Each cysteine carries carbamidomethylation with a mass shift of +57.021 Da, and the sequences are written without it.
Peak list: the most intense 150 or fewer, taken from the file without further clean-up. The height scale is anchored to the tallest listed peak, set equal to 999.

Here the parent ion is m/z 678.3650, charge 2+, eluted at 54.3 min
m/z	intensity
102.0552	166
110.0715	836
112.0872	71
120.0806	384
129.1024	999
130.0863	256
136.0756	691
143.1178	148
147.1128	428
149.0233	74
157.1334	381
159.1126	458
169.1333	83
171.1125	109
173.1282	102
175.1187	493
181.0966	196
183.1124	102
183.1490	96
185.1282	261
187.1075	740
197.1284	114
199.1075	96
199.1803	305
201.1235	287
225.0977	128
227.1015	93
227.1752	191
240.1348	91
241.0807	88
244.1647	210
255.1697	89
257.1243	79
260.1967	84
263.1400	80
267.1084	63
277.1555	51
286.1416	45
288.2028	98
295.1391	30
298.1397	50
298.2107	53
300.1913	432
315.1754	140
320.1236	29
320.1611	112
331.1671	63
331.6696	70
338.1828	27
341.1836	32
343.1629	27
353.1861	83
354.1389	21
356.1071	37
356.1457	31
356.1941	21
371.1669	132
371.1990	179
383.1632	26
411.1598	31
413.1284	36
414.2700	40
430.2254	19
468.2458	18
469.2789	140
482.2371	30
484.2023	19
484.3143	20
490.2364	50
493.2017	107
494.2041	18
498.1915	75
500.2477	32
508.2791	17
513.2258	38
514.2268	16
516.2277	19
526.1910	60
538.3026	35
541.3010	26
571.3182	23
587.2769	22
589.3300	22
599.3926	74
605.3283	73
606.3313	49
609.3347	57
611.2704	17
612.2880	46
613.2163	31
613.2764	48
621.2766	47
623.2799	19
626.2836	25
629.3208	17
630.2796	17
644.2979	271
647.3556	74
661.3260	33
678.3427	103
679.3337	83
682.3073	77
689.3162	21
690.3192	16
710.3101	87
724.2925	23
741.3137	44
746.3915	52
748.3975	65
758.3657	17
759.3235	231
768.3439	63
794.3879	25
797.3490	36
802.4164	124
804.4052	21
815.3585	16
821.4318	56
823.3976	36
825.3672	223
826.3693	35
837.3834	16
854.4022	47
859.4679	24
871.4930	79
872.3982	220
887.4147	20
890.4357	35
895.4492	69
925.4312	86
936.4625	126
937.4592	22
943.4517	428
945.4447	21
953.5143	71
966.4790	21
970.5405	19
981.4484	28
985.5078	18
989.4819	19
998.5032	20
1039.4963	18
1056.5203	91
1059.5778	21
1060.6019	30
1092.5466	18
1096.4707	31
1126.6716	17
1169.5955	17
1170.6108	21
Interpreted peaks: y1 at 147.1128, y3 at 371.1990, y4 at 500.2477, y5 at 587.2769, y6 at 644.2979, y7 at 759.3235, y8 at 872.3982, y9 at 943.4517, y10 at 1056.5203, y11 at 1169.5955, b2 at 187.1075, b3 at 300.1913, b5 at 484.3143, b10 at 985.5078, y1-18 at 129.1024, y1-17 at 130.0863, y3-18 at 353.1861, y4-18 at 482.2371, y6-18 at 626.2836, y7-18 at 741.3137, y7-18^2 at 371.1669, y8-18 at 854.4022, y9-18 at 925.4312, y10-17 at 1039.4963, a2 at 159.1126, int. IDG at 286.1416, int. LIA at 298.2107, int. SEH at 354.1389, int. GSEH at 411.1598, imm(E) at 102.0552, imm(H) at 110.0715
ID: SVLIAIDGSEHSK 0.99
Theoretical neutral mass: 1354.7092 Da; Precursor mass error: +4.6 ppm; Explained intensity: 41%; Species: Schistosoma mansoni; Residues the ladder does not order: S1-V2, H11-S12

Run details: Species sampled: Schistosoma mansoni. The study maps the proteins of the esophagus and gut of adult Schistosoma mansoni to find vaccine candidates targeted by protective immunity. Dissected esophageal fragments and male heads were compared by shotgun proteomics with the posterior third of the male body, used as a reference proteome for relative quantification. Sample details: material: male head; time: adult, 45 days after mouse infection; sex: male. Proteins were proteolysed with trypsin.